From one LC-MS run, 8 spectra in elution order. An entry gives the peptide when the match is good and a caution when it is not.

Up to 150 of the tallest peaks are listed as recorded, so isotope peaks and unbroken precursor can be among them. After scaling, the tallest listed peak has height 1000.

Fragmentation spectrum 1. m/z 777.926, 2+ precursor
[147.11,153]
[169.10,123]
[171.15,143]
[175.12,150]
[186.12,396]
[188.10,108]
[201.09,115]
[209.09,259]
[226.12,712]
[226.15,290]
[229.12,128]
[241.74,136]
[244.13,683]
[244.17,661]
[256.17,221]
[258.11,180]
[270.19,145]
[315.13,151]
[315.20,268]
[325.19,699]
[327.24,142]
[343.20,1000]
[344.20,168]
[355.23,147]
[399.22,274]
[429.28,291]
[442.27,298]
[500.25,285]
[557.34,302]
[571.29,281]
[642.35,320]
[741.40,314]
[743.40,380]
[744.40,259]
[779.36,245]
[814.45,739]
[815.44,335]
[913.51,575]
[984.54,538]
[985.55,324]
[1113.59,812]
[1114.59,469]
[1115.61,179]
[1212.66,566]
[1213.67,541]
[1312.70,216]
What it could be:
* DKVVEAVAGEGAGKPK (99%)
Intensity explained: 82% | Backbone bonds with an ion: 11 of 15 | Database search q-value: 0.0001 | Taxon: Madurella mycetomatis
Annotation: y1 at 147.11, internal GK at 186.12, internal EA at 201.09, b2-H2O at 226.12, y2-H2O at 226.15, internal VE at 229.12, b2 at 244.13, y2 at 244.17, internal AGE at 258.11, internal AGEG at 315.13, a3 at 315.20, b3-H2O at 325.19, internal KVV at 327.24, b3 at 343.20, b3 iso1 at 344.20, y3-NH3 at 355.23, internal VVEA at 399.22, y4 at 429.28, b4 at 442.27, y6 at 557.34, b6 at 642.35, y8 at 743.40, y8 iso1 at 744.40, y9 at 814.45, y9 iso1 at 815.44, y10 at 913.51, y11 at 984.54, y11 iso1 at 985.55, y12 at 1113.59, y12 iso1 at 1114.59, y13 at 1212.66, y13 iso1 at 1213.67

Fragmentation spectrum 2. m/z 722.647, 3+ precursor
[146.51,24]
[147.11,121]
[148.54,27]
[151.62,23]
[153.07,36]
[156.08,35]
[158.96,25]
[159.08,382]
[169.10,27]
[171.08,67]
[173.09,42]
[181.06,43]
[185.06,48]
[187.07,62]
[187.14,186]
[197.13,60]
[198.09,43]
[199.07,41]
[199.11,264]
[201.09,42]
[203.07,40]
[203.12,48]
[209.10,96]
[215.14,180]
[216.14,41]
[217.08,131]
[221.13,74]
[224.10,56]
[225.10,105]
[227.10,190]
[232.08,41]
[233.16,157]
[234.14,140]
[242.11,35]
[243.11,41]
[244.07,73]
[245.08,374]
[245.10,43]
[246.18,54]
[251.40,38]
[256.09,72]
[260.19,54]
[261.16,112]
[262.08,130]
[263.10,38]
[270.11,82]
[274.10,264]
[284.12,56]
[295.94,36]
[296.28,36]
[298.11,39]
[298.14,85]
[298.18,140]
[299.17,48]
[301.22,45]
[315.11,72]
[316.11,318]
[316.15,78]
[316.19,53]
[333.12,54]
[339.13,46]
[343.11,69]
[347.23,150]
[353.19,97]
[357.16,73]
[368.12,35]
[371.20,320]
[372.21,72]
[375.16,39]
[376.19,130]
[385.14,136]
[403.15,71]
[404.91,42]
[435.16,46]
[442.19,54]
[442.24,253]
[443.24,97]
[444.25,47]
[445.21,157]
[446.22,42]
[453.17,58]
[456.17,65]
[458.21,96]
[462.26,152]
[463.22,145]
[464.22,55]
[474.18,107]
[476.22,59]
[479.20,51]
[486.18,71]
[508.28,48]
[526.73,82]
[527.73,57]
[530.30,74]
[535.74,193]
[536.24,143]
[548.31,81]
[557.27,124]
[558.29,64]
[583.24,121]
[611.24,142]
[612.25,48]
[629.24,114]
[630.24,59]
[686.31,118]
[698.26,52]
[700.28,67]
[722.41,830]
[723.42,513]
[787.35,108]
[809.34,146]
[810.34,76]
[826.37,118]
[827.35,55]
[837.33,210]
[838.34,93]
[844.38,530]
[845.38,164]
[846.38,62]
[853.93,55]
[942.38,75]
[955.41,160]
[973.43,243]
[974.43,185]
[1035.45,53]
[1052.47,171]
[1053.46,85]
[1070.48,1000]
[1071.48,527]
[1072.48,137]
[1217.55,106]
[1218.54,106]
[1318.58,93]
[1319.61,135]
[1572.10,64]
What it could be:
* SADEAC(cam)TLTFPEGTEDAHSK (99%)
Intensity explained: 62% | Backbone bonds with an ion: 16 of 19 | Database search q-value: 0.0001 | Taxon: Madurella mycetomatis
Annotation: y1 at 147.11, b2 at 159.08, internal EA-CO at 173.09, internal AD at 187.07, internal TL-CO at 187.14, internal TL-H2O at 197.13, internal PE-CO at 199.11, internal EA at 201.09, internal AH at 209.10, internal TL at 215.14, y2-H2O at 216.14, internal DE-CO at 217.08, internal HS at 225.10, internal PE at 227.10, internal AC(cam) at 232.08, y2 at 234.14, internal C(cam)T-H2O at 244.07, internal DE at 245.08, b3-H2O at 256.09, internal C(cam)T at 262.08, b3 at 274.10, internal PEG at 284.12, internal ADE-H2O at 298.11, internal TLT-H2O at 298.18, internal AC(cam)T-H2O at 315.11, internal ADE at 316.11, internal TLT at 316.19, internal AC(cam)T at 333.12, y3-H2O at 353.19, y3 at 371.20, y3 iso1 at 372.21, b4-H2O at 385.14, b4 at 403.15, y4 at 442.24, y4 iso1 at 443.24, y4 iso2 at 444.25, internal EDAH at 453.17, b5-H2O at 456.17, b5 at 474.18, internal C(cam)TLT at 476.22, y10-H2O(2+) at 526.73, y10(2+) at 535.74, y10(2+) iso1 at 536.24, y5 at 557.27, internal PEGTED at 629.24, internal PEGTED iso1 at 630.24, y6 at 686.31, y7 at 787.35, y8-H2O at 826.37, y8-NH3 at 827.35, y8 at 844.38, y8 iso1 at 845.38, y8 iso2 at 846.38, y9-H2O at 955.41, y9 at 973.43, y9 iso1 at 974.43, y10-H2O at 1052.47, y10-H2O iso1 at 1053.46, y10 at 1070.48, y10 iso1 at 1071.48, y10 iso2 at 1072.48, y11 at 1217.55, y11 iso1 at 1218.54, y12 at 1318.58

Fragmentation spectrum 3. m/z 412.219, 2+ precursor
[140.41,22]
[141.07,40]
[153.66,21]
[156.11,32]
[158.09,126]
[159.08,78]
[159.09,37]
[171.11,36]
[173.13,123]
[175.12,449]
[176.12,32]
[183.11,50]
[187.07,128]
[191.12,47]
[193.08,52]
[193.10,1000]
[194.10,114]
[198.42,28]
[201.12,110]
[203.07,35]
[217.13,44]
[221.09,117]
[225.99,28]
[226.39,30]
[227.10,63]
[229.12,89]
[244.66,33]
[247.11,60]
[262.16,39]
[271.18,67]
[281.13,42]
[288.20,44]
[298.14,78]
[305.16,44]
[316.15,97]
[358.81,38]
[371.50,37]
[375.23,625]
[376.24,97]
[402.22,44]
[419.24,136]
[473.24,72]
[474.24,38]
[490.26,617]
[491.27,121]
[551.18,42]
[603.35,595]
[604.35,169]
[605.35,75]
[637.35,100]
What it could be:
* GYLDSLR (99%)
Intensity explained: 79% | Backbone bonds with an ion: 5 of 6 | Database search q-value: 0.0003 | Taxon: Madurella mycetomatis
Annotation: y1-NH3 at 158.09, internal SL-CO at 173.13, y1 at 175.12, y1 iso1 at 176.12, internal SL-H2O at 183.11, a2 at 193.10, a2 iso1 at 194.10, internal SL at 201.12, internal DS at 203.07, b2 at 221.09, internal LD at 229.12, y2-NH3 at 271.18, y2 at 288.20, internal LDS-H2O at 298.14, internal LDS at 316.15, y3 at 375.23, y3 iso1 at 376.24, y4-NH3 at 473.24, y4-NH3 iso1 at 474.24, y4 at 490.26, y4 iso1 at 491.27, y5 at 603.35, y5 iso1 at 604.35, y5 iso2 at 605.35

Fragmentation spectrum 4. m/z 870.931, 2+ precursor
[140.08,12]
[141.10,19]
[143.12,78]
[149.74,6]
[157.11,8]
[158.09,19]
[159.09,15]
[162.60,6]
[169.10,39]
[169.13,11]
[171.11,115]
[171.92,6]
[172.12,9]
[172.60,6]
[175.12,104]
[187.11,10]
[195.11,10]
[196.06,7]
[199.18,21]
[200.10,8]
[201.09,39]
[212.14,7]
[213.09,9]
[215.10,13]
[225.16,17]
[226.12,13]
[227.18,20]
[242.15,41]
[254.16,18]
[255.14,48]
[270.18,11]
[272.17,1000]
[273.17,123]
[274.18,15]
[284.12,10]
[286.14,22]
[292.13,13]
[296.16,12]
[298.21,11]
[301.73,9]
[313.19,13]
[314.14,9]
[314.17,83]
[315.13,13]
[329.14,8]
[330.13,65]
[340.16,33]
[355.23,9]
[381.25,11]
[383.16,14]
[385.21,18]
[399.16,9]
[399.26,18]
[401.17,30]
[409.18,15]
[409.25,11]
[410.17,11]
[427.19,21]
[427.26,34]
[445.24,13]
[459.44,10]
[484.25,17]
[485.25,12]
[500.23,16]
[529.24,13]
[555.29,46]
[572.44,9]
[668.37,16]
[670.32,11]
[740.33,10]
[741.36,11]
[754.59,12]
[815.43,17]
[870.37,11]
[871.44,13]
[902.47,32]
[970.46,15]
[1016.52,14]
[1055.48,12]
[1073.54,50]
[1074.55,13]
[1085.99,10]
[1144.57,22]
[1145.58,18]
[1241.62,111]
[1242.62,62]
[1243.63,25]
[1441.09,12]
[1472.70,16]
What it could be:
* VAVDDPAGNSFIAPDPR (99%)
Intensity explained: 77% | Backbone bonds with an ion: 14 of 16 | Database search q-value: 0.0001 | Taxon: Madurella mycetomatis
Annotation: internal PA-CO at 141.10, a2 at 143.12, y1-H2O at 157.11, y1-NH3 at 158.09, internal PA at 169.10, b2 at 171.11, b2 iso1 at 172.12, y1 at 175.12, internal VD-CO at 187.11, internal DP at 213.09, internal VD at 215.10, internal PAG at 226.12, y2-H2O at 254.16, y2-NH3 at 255.14, b3 at 270.18, y2 at 272.17, y2 iso1 at 273.17, y2 iso2 at 274.18, internal DPA at 284.12, internal AVD at 286.14, internal VDD at 330.13, internal PAGN at 340.16, b4 at 385.21, internal AVDD at 401.17, internal PAGNS at 427.19, y4 at 484.25, y4 iso1 at 485.25, b5 at 500.23, y5 at 555.29, y6 at 668.37, y13-NH3(2+) at 670.32, y7 at 815.43, y8 at 902.47, y9 at 1016.52, b11-H2O at 1055.48, y10 at 1073.54, y10 iso1 at 1074.55, y11 at 1144.57, y11 iso1 at 1145.58, y12 at 1241.62, y12 iso1 at 1242.62, y12 iso2 at 1243.63

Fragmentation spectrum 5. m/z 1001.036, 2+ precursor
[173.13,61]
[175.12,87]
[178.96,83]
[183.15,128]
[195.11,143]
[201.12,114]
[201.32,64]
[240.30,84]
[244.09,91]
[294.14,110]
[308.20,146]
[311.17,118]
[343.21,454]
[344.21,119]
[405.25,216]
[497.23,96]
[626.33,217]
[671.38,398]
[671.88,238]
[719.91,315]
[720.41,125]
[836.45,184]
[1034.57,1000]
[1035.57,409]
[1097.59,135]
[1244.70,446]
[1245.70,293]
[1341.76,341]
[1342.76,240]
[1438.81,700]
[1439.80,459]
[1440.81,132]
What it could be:
* SLSSSTPPPLPTPLPADAPR (90%)
Intensity explained: 81% | Backbone bonds with an ion: 9 of 19 | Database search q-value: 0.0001 | Taxon: Madurella mycetomatis
Annotation: a2 at 173.13, y1 at 175.12, internal PP at 195.11, b2 at 201.12, internal PPL at 308.20, y3 at 343.21, y3 iso1 at 344.21, internal PPPL at 405.25, y6 at 626.33, y13(2+) at 671.38, y13(2+) iso1 at 671.88, y14(2+) at 719.91, y14(2+) iso1 at 720.41, y8 at 836.45, y10 at 1034.57, y10 iso1 at 1035.57, y12 at 1244.70, y12 iso1 at 1245.70, y13 at 1341.76, y13 iso1 at 1342.76, y14 at 1438.81

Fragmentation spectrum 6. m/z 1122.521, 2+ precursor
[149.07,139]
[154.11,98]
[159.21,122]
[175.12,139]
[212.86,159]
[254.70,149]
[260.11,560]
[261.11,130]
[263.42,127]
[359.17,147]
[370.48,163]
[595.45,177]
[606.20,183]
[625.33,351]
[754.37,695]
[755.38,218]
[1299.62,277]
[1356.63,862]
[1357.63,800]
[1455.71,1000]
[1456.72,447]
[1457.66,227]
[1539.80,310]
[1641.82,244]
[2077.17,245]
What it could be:
* MQVDESVVGSTEIDESLYSR (90%)
Intensity explained: 74% | Backbone bonds with an ion: 9 of 19 | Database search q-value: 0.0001 | Taxon: Madurella mycetomatis
Annotation: y1 at 175.12, b2 at 260.11, b2 iso1 at 261.11, b3 at 359.17, y5 at 625.33, y6 at 754.37, y6 iso1 at 755.38, y11 at 1299.62, y12 at 1356.63, y12 iso1 at 1357.63, y13 at 1455.71, y13 iso1 at 1456.72, y15 at 1641.82

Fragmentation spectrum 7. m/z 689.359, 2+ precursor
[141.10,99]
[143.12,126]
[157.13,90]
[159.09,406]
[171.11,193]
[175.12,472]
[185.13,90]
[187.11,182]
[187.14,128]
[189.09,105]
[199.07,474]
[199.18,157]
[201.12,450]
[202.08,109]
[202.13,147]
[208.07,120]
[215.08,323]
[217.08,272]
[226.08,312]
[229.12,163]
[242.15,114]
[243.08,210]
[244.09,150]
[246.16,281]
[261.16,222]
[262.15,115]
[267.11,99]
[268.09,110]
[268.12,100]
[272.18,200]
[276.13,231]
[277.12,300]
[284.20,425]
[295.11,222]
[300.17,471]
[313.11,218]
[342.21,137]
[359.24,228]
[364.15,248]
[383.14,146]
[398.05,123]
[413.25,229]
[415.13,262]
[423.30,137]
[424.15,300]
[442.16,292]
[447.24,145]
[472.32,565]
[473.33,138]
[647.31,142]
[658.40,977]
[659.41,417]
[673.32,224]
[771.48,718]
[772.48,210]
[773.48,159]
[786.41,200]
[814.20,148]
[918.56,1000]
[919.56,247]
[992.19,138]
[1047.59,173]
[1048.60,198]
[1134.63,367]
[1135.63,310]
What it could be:
* ENSEFLWIIAR (99%)
Intensity explained: 64% | Backbone bonds with an ion: 9 of 10 | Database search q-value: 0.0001 | Taxon: Madurella mycetomatis
Annotation: internal IA-CO at 157.13, imm(W) at 159.09, y1 at 175.12, internal IA at 185.13, internal SE-CO at 189.09, internal SE-H2O at 199.07, internal NS at 202.08, internal SE at 217.08, b2-H2O at 226.08, b2 at 244.09, y2 at 246.16, internal FL at 261.16, internal LW-CO at 272.18, internal EF at 277.12, internal LW at 300.17, b3-H2O at 313.11, y3-NH3 at 342.21, y3 at 359.24, internal SEF at 364.15, b4-H2O at 442.16, y4 at 472.32, y4 iso1 at 473.33, y5 at 658.40, y5 iso1 at 659.41, y6 at 771.48, y6 iso1 at 772.48, y6 iso2 at 773.48, y7 at 918.56, y7 iso1 at 919.56, y8 at 1047.59, y8 iso1 at 1048.60, y9 at 1134.63, y9 iso1 at 1135.63

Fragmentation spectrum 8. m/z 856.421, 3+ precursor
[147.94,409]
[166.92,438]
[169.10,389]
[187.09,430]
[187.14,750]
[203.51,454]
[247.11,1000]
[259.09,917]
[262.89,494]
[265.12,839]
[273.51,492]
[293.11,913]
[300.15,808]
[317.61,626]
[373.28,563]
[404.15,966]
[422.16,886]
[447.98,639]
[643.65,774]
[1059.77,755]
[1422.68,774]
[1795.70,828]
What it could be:
* EYEEVLAQIDNYNGEQLGELIK (60%)
* something unlisted (40%)
Annotation: y3(2+) at 187.14, a2 at 265.12, b2 at 293.11, internal LGE at 300.15, y3 at 373.28, b3-H2O at 404.15, b3 at 422.16

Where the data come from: The biological material was derived from Madurella mycetomatis. The sample: strain: MM55; material: mycelia; treatment: iron limitation; time: 7 days; medium: iron-deplete yeast nitrogen base with glucose and glutamine, pH 6.5; extract: SDS lysate, FASP tryptic digest. The peptides result from digestion with trypsin. The spectra come from Q Exactive, and fragmentation was by HCD.